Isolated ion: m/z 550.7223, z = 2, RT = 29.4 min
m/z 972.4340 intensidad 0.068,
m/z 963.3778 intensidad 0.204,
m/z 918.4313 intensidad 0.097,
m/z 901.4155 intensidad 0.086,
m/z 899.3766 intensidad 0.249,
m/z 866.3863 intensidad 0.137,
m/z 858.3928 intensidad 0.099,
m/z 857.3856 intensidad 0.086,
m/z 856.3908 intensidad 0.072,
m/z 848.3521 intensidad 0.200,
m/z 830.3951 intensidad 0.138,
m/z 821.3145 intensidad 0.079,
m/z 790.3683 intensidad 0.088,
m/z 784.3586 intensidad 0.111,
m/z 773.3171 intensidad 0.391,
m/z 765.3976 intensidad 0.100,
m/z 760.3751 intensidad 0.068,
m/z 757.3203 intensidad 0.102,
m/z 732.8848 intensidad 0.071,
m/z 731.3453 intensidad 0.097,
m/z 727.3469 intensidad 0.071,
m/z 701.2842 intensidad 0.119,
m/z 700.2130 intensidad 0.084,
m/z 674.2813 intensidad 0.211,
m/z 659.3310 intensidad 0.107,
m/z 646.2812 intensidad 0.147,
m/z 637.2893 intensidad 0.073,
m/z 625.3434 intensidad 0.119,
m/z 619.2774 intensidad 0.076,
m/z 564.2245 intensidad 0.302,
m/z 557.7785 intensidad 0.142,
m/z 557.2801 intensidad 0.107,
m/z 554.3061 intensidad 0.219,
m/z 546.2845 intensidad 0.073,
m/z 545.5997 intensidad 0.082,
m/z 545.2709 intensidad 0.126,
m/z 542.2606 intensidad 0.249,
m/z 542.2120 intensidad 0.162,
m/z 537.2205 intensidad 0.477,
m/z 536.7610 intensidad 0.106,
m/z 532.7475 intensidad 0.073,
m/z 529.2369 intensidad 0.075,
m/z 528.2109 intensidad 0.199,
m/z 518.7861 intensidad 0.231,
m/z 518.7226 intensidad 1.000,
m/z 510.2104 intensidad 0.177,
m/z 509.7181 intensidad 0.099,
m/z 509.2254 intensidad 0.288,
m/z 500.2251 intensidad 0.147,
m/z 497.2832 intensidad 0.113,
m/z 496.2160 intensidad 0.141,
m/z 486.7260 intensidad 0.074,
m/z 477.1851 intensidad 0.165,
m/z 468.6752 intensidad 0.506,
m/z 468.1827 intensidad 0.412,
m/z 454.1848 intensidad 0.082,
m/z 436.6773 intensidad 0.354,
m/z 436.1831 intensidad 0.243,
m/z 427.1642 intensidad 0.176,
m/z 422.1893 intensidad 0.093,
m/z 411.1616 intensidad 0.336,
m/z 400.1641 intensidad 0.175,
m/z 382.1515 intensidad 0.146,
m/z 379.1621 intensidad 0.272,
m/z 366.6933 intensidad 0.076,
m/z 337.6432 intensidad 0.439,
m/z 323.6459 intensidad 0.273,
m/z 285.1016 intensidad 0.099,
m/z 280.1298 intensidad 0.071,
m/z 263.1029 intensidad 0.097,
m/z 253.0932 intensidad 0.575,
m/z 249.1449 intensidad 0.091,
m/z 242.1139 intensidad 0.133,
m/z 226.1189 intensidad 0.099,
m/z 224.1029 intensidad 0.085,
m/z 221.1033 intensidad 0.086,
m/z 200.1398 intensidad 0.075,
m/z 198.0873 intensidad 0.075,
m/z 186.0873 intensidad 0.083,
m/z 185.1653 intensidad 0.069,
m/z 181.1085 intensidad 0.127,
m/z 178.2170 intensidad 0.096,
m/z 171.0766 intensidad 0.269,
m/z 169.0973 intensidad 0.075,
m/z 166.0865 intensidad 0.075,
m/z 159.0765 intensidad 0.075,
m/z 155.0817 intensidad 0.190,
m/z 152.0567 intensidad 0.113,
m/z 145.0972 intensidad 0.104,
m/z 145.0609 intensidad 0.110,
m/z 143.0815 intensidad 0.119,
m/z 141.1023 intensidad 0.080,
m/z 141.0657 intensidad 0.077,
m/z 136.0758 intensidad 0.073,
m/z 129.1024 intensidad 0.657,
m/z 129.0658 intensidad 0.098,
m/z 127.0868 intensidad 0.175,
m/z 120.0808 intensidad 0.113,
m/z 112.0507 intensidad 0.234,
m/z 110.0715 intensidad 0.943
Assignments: 110.0715 imm(H), 120.0808 imm(F), 166.0865 y1, 253.0932 b2, 263.1029 y2-NH3, 280.1298 y2, 337.6432 b5^2, 382.1515 b3-H2O, 400.1641 b3, 411.1616 b6^2, 427.1642 y3, 468.1827 b7^2, 500.2251 y4-CH4SO, 509.2254 a4, 518.7226 p-CH4SO^2, 537.2205 b4, 542.2120 p-NH3^2, 564.2245 y4, 637.2893 y5-CH4SO, 646.2812 a5, 674.2813 b5, 701.2842 y5, 757.3203 b6-CH4SO, 784.3586 y6-CH4SO, 821.3145 b6, 848.3521 y6, 899.3766 y7-CH4SO, 963.3778 y7
Putative IDs:
1. HDFHHM(+15.99)NF (prob. 99%)
Mods: oxidation on M6 | Calculated mass: 1099.4294 Da | Error: +0.6 ppm | Explained intensity: 43% | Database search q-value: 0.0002 | Protein match: Methylsterol monooxygenase 1 (MSMO1, Q15800) | Position in protein: 250-257 | Protein's organism: Homo sapiens | Neutral mass: 1099.430 Da

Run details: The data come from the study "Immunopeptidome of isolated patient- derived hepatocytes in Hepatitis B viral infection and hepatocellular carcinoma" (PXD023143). The origin of the sample is Homo sapiens. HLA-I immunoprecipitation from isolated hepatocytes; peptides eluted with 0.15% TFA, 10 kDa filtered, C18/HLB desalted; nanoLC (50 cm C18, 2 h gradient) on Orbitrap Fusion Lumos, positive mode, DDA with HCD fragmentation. Sample details: extract: HLA-I bound peptides (immunoprecipitation). Was there a digestion step? No, the peptides were measured without protease treatment. Fragmentation by HCD; spectra measured on Orbitrap Fusion Lumos.